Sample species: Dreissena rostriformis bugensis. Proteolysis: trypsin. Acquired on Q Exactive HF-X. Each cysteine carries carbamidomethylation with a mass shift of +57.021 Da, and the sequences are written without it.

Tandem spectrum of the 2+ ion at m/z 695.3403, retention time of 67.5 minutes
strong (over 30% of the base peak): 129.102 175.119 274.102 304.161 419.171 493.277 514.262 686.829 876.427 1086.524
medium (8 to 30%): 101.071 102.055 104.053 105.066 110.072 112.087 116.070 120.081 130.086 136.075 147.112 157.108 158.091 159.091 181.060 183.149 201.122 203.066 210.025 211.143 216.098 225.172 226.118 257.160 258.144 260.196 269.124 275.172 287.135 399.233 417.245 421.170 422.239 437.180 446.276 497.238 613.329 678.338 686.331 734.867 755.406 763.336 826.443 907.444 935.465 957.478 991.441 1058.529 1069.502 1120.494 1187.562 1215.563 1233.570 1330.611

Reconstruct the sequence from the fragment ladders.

For the precursor at m/z 695.3403 in charge state 2+, the neutral mass is 1388.666 Da.

y series, read from the C-terminus, starting from water plus a proton (19.018):
y1 175.119: +156.101 = R
y2 304.161: +129.042 = E
y(n) 763.336: +459.175 = residues not identified by this step
y(n) 876.427: +113.091 = L/I
y(n) 991.441: +115.014 = D
y(n) 1120.494: +129.053 = E
y(n) 1233.570: +113.076 = L/I
Beyond the last y ion, up to the whole peptide (MH+): 156.10 = R

Starting from a proton (1.007), the b series reads from the N-terminus:
b(n) 399.233: +398.226 = residues not identified by this step
b(n) 514.262: +115.029 = D
b(n) 755.406: +241.144 = a mass that would fit L/I + Q
b(n) 826.443: +71.037 = A
b(n) 957.478: +131.035 = M
b(n) 1086.524: +129.046 = E
b(n) 1215.563: +129.039 = E
Gap between the last b ion and the whole peptide (MH+, less water): 156.10 = R

From b 755.406, y 763.336 and the neutral mass: 128.06 = a mass that would fit Q, or A + G

Partial sequence: RLEDL[128.06]AMEER. I and L are not distinguished.

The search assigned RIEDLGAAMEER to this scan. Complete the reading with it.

128.06 = GA (calculated 128.059)
Whole peptide: calculated 1388.672 Da, measured 1388.666.

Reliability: confident, 99%
Peak assignments:
- 175.119: y1
- 304.161: y2
- 763.336: y7
- 876.427: y8
- 991.441: y9
- 1120.494: y10
- 1233.570: y11
- 399.233: b3
- 514.262: b4
- 755.406: b7
- 826.443: b8
- 957.478: b9
- 1086.524: b10
- 1215.563: b11
- 157.108: y1-H2O
- 158.091: y1-NH3
- 287.135: y2-NH3
- 497.238: b4-NH3
- 1069.502: b10-NH3
- 1058.529: a10
- 686.331: p-H2O 2+
- 686.829: p-NH3 2+
- 102.055: imm E
- 104.053: imm M
- 112.087: imm R-NH3